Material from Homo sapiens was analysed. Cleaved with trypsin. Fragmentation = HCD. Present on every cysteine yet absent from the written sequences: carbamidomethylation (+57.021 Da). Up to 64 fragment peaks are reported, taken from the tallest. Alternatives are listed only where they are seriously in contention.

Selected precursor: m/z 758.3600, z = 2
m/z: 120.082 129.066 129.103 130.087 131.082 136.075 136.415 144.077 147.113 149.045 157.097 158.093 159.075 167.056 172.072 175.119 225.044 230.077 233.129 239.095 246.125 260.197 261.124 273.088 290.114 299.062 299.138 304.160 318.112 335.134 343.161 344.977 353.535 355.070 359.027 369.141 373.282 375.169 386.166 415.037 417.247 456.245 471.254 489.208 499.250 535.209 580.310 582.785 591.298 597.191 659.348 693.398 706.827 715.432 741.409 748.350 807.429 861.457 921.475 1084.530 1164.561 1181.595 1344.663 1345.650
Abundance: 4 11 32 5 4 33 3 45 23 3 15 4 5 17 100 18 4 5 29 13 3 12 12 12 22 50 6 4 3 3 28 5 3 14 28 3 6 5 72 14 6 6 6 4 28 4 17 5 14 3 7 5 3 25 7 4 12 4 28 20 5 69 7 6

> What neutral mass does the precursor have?
1514.705 Da, calculated as (m/z − 1.00728) × 2.

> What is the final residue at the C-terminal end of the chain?
Arginine (R)

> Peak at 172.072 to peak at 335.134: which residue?
The spacing of 163.062 matches tyrosine (Y), whose residue mass is 163.063.

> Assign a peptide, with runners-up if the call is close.
(+43.01)-QYPYNNLYLER 90%

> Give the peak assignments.
- 175.119: y1
- 304.160: y2
- 417.247: y3
- 580.310: y4
- 693.398: y5
- 807.429: y6
- 921.475: y7
- 1084.530: y8
- 1181.595: y9
- 591.298: y9++
- 1344.663: y10
- 172.072: b1
- 335.134: b2
- 158.093: y1-NH3
- 1164.561: y9-NH3
- 582.785: y9-NH3++
- 318.112: b2-NH3
- 144.077: a1
- 233.129: internal YP-CO
- 261.124: internal YP
- 375.169: internal PYN
- 489.208: internal PYNN
- 136.075: Imm-Y

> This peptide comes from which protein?
NADH dehydrogenase [ubiquinone] 1 beta subcomplex subunit 8, mitochondrial (NDUFB8, O95169), residues 160 to 170.

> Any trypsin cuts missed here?
No, none.

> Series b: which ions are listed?
b1 and b2.